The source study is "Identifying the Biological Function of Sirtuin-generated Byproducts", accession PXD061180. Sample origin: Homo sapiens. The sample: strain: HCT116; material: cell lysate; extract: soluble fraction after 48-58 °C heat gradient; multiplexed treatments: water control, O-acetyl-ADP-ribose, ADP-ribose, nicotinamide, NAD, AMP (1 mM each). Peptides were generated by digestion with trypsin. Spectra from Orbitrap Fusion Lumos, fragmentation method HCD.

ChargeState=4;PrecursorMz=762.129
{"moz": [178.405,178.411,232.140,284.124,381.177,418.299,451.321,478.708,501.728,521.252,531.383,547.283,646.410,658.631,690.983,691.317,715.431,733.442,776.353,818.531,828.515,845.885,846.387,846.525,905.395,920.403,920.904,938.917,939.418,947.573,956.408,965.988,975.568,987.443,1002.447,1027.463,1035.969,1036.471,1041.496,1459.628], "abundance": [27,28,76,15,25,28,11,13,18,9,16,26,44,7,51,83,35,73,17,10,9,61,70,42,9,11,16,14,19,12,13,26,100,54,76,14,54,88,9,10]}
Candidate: [+304.2071]-LLDSLEPPGEPGPSTNIPENDTVDGR with a sodium ion in place of a proton (+21.982 Da) (unlocalised)
Posterior probability: 90%
Species: Homo sapiens; Precursor neutral mass: 3044.487 Da
Fragment ions: b6 = 975.568; y20++ isotope = 1036.471; y2 = 232.140; y9 = 1002.447; b4 = 733.442; y20++ = 1035.969; y19++ = 987.443; b3 = 646.410; b5 = 846.525; b4-H2O = 715.431; b1 = 418.299; y5 = 547.283; internal EPPG = 381.177; y18++ isotope = 939.418; y9++ = 501.728; y7 = 776.353; b2 = 531.383; y20-NH3++ = 1027.463; y18++ = 938.917; a6 = 947.573; a5 = 818.531; b5-H2O = 828.515; y8 = 905.395